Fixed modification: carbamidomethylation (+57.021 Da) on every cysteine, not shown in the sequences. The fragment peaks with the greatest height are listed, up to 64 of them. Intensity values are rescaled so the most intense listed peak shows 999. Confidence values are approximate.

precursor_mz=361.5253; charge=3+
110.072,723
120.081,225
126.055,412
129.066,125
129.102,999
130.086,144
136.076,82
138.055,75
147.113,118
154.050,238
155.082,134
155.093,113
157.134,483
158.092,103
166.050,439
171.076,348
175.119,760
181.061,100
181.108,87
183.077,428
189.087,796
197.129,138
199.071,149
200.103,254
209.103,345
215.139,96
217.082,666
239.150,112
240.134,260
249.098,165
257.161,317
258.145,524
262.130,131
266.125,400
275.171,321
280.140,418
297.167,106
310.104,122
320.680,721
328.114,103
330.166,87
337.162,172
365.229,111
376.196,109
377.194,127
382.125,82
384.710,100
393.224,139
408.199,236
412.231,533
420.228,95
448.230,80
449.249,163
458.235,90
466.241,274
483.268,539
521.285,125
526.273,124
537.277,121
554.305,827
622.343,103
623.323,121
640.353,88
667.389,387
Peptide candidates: {"AQSELAAHQK": 0.99}
Elemental formula: C45H75N15O16 | Calculated mass: 1081.5516 Da | Mass error: +2.3 ppm | Explained intensity: 44% | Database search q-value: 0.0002 | Observed mass: 1081.554 Da | Residues the ladder does not order: A1-Q2, S3-E4
Matched peaks:
110.072,723 [Imm-H]
120.081,225 [?]
126.055,412 [?]
129.066,125 [?]
129.102,999 [y1-H2O]
130.086,144 [y1-NH3]
136.076,82 [?]
138.055,75 [?]
147.113,118 [y1]
154.050,238 [?]
155.082,134 [?]
155.093,113 [?]
157.134,483 [?]
158.092,103 [?]
166.050,439 [?]
171.076,348 [?]
175.119,760 [?]
181.061,100 [?]
181.108,87 [?]
183.077,428 [b2-NH3]
189.087,796 [?]
197.129,138 [?]
199.071,149 [?]
200.103,254 [b2]
209.103,345 [?]
215.139,96 [?]
217.082,666 [?]
239.150,112 [?]
240.134,260 [?]
249.098,165 [?]
257.161,317 [y2-H2O]
258.145,524 [y2-NH3]
262.130,131 [?]
266.125,400 [?]
275.171,321 [y2]
280.140,418 [int(AAH)]
297.167,106 [?]
310.104,122 [?]
320.680,721 [?]
328.114,103 [?]
330.166,87 [int(SEL)]
337.162,172 [int(AHQ)]
365.229,111 [?]
376.196,109 [?]
377.194,127 [?]
382.125,82 [?]
384.710,100 [?]
393.224,139 [int(LAAH)]
408.199,236 [int(AAHQ)]
412.231,533 [y3]
420.228,95 [?]
448.230,80 [?]
449.249,163 [?]
458.235,90 [?]
466.241,274 [y4-NH3]
483.268,539 [y4]
521.285,125 [?]
526.273,124 [?]
537.277,121 [y5-NH3]
554.305,827 [y5]
622.343,103 [?]
623.323,121 [?]
640.353,88 [?]
667.389,387 [y6]

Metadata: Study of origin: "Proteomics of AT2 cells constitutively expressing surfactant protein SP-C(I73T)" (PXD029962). Organism: Mus musculus. Proteins were digested with trypsin. Fragmentation: HCD; instrument: Q Exactive HF.